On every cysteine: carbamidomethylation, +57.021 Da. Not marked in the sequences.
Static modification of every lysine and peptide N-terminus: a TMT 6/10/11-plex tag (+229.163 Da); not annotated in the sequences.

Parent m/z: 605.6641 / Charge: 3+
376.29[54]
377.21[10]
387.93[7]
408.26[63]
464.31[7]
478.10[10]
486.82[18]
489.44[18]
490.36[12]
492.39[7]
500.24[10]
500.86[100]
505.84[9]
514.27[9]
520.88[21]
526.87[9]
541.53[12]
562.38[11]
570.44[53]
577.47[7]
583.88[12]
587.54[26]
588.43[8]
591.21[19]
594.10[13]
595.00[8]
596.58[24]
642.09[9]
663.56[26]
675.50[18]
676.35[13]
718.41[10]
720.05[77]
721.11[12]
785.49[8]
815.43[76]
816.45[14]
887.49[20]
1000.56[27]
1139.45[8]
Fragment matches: 376.29 y1, 387.93 y4(2+), 464.31 a2, 489.44 y2, 492.39 b2, 570.44 b8(2+), 675.50 y3, 720.05 y10(2+), 887.49 y5
Call: M[Oxidation]N[Deamidated]YSDAIVWLK, uncertain, 50%; M[Oxidation]NYSDAIVWLK at M+1, uncertain, 40%; something unlisted, outside chance, 10%
Protein match: Asparagine--tRNA ligase, cytoplasmic (NARS1, O43776)
Residues: 391-401
Neutral mass: 1813.970 Da

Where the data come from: The analysed material came from Homo sapiens. Experimental condition: fraction: 18. The protease here was trypsin. The measurements used Orbitrap Fusion Lumos as the mass spectrometer and CID for fragmentation. The fragment scans are low resolution (about ±0.5 m/z).